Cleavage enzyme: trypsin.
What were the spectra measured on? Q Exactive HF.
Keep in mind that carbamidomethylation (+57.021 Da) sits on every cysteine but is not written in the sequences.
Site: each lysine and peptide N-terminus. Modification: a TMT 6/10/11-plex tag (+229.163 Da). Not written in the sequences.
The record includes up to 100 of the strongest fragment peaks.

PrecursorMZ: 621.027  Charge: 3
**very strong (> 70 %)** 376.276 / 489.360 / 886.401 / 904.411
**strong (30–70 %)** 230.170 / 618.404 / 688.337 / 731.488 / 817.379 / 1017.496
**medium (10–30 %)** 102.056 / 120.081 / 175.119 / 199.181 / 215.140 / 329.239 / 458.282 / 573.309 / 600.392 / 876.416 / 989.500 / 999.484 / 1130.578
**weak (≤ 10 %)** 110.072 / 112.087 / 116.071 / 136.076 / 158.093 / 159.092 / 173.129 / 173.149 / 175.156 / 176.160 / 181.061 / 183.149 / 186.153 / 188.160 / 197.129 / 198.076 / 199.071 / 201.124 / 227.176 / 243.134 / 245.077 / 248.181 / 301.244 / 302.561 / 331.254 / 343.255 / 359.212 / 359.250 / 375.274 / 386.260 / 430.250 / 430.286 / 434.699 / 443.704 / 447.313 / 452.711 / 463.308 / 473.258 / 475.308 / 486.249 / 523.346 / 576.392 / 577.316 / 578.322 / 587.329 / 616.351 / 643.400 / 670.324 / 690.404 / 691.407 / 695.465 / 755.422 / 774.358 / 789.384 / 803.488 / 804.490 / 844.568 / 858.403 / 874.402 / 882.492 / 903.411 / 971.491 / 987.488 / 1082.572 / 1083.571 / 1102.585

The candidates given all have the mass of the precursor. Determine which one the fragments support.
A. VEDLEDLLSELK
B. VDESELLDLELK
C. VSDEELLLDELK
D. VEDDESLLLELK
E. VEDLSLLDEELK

Result: D, VEDDESLLLELK. Count the b and y ions that match: 6 for A, 8 for B, 5 for C, 13 for D and 6 for E.

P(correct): 99%
What each peak is:
| m/z | ion |
|---|---|
| 376.276 | y1 |
| 489.360 | y2 |
| 618.404 | y3 |
| 731.488 | y4 |
| 844.568 | y5 |
| 329.239 | b1 |
| 458.282 | b2 |
| 573.309 | b3 |
| 688.337 | b4 |
| 817.379 | b5 |
| 904.411 | b6 |
| 1017.496 | b7 |
| 1130.578 | b8 |
| 359.250 | y1-17 |
| 600.392 | y3-18 |
| 670.324 | b4-18 |
| 886.401 | b6-18 |
| 999.484 | b7-18 |
| 301.244 | a1 |
| 430.286 | a2 |
| 789.384 | a5 |
| 876.416 | a6 |
| 989.500 | a7 |
| 1102.585 | a8 |
| 173.129 | int SL-28 |
| 199.181 | int LL-28 |
| 201.124 | int SL |
| 215.140 | int LE-28 |
| 227.176 | int LL |
| 243.134 | int LE |
| 245.077 | int ED |
| 102.056 | imm E |
| 230.170 | cleaved tag |